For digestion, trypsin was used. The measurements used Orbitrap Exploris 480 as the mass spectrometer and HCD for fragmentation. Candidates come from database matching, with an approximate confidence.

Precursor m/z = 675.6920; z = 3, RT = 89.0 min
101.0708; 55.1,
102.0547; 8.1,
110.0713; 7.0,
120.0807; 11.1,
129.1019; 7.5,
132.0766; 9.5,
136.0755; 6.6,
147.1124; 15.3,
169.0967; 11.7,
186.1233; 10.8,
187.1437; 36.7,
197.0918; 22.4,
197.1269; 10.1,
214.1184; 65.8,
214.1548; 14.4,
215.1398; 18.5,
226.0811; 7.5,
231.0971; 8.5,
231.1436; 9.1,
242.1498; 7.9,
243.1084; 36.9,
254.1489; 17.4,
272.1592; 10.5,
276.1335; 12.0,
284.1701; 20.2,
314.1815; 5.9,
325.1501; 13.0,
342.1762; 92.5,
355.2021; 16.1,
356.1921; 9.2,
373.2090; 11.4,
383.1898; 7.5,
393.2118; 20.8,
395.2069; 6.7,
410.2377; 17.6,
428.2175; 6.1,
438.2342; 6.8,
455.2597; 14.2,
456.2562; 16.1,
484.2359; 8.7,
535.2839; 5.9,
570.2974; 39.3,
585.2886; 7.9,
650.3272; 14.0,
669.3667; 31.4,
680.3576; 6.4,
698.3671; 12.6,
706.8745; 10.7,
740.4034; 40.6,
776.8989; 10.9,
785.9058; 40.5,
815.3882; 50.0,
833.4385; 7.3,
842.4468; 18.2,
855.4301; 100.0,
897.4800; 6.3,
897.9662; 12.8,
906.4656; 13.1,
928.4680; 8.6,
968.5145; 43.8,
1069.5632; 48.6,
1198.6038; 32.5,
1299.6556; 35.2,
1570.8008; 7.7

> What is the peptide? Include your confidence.
VNQIGTLTETLDAVNTAHK
Estimated probability: 0.99

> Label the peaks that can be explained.
- 855.4301: y8
- 342.1762: b3
- 214.1184: b2
- 101.0708: immonium Q
- 1069.5632: y10
- 968.5145: y9
- 740.4034: y7
- 785.9058: y15 2+
- 570.2974: y5
- 243.1084: int(NQ)
- 187.1437: int(TL-CO)
- 1299.6556: y12
- 1198.6038: y11
- 669.3667: y6
- 197.0918: b2-NH3
- 284.1701: y2
- 215.1398: int(TL)
- 842.4468: y16 2+
- 254.1489: int(IGT-H2O)
- 456.2562: y4
- 147.1124: y1
- 214.1548: int(QI-CO)
- 455.2597: b4
- 650.3272: y12 2+
- 325.1501: b3-NH3
- 897.9662: y17-NH3 2+
- 373.2090: int(GTLT)
- 776.8989: y15-H2O 2+
- 186.1233: a2
- 706.8745: y13 2+
- 272.1592: int(IGT)
- 197.1269: int(TL-H2O)
- 356.1921: int(NQI)
- 231.0971: int(TE)
- 102.0547: immonium E
- 242.1498: int(QI)
- 1570.8008: y15
- 129.1019: y1-H2O
- 833.4385: y16-H2O 2+
- 110.0713: immonium H
- 438.2342: b4-NH3
- 428.2175: y8 2+
- 535.2839: y10 2+
- 314.1815: a3

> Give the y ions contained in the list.
y1, y2, y4, y5, y6, y7, y8, y9, y10, y11, y12, y13, y15 and y16.